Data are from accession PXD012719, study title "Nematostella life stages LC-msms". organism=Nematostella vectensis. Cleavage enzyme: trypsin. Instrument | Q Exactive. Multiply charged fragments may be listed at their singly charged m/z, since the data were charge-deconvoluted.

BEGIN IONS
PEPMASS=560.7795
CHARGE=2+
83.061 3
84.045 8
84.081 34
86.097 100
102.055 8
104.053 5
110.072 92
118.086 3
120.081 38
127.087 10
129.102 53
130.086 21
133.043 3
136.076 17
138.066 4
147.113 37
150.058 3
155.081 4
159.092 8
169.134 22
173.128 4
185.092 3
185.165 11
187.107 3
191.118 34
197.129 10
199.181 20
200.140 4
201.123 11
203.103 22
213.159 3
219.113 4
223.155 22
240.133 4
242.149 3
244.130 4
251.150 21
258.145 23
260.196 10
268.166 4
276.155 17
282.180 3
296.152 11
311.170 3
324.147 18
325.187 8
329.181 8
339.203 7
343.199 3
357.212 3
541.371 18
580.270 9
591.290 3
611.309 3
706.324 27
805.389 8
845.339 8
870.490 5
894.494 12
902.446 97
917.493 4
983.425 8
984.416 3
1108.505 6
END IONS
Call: AFPVDESVEK (almost certain, 99%)
PTMs: none | Monoisotopic mass: 1119.5448 Da | Precursor mass error: -0.3 ppm | Matched intensity: 43% | From protein: Hemicentin-1-like von Willebrand factor A domain-containing protein (NEMVEDRAFT_v1g207416, A7S664) | Residues: 757-766 | Species: Nematostella vectensis | Precursor neutral mass: 1119.544 Da | Order not shown by the fragments: A1-F2, E6-V8
Peak labels:
ion	m/z
E-H2O immonium	84.045
K-NH3 immonium	84.081
E immonium	102.055
F immonium	120.081
y1-H2O	129.102
y1-NH3	130.086
y1	147.113
a2	191.118
b2	219.113
y2-H2O	258.145
y2	276.155
y5^2	296.152
y3-H2O	357.212
y5	591.290
y6	706.324
y7	805.389
y8	902.446